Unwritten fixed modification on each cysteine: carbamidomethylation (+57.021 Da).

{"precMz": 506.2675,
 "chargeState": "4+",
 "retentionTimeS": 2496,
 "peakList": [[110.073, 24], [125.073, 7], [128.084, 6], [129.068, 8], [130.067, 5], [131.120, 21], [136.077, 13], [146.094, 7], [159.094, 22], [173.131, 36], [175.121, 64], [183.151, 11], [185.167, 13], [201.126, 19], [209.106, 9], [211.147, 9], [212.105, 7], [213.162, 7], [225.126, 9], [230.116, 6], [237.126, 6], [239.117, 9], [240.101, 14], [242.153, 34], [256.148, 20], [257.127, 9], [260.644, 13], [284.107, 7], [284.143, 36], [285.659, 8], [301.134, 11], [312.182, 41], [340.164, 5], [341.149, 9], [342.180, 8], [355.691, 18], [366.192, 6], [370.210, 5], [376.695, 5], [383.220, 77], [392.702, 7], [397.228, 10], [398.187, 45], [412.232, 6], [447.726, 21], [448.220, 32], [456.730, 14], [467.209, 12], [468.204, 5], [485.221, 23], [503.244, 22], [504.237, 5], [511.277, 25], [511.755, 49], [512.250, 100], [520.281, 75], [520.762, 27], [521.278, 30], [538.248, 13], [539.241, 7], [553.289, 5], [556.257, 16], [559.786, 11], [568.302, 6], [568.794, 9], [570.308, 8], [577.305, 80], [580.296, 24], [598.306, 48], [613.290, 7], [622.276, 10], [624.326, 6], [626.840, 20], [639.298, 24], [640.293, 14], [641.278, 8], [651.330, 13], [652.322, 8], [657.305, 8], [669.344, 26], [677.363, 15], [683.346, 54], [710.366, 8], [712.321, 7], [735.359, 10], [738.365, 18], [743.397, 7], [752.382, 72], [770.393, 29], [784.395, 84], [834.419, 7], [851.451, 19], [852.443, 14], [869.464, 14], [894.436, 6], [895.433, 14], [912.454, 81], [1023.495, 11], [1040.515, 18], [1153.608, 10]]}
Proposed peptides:
#1 LPWNSATVLQQTYHAHR: 70%
#2 PLWNSATVLQQTYHAHR: 25%
Fragment matches under the best match: 175.12: y1, 312.18: y2, 383.22: y3, 520.28: y4, 260.64: y4 2+, 683.35: y5, 342.18: y5 2+, 784.40: y6, 392.70: y6 2+, 912.45: y7, 456.73: y7 2+, 1040.52: y8, 520.76: y8 2+, 1153.61: y9, 577.31: y9 2+, 626.84: y10 2+, 677.36: y11 2+, 211.15: b2, 397.23: b3, 511.28: b4, 598.31: b5, 669.34: b6, 770.39: b7, 869.46: b8, 366.19: y3-NH3, 894.44: y7-H2O, 895.43: y7-NH3, 447.73: y7-H2O 2+, 448.22: y7-NH3 2+, 1023.50: y8-NH3, 511.76: y8-H2O 2+, 512.25: y8-NH3 2+, 568.30: y9-H2O 2+, 568.79: y9-NH3 2+, 580.30: b5-H2O, 651.33: b6-H2O, 652.32: b6-NH3, 752.38: b7-H2O, 851.45: b8-H2O, 852.44: b8-NH3, 183.15: a2, 570.31: a5, 173.13: TV-CO internal, 185.17: VL-CO internal, 201.13: TV internal, 209.11: HA internal, 212.11: QT-H2O internal, 213.16: VL internal, 230.12: QT internal, 242.15: LQ internal, 256.15: PW-CO internal, 257.13: QQ internal, 284.14: PW internal, 301.13: WN internal, 370.21: LQQ internal, 398.19: PWN internal, 485.22: PWNS internal, 556.26: PWNSA internal, 657.31: PWNSAT internal, 110.07: imm(H), 136.08: imm(Y), 159.09: imm(W)

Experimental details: This one is from Homo sapiens. Ions fragmented via HCD.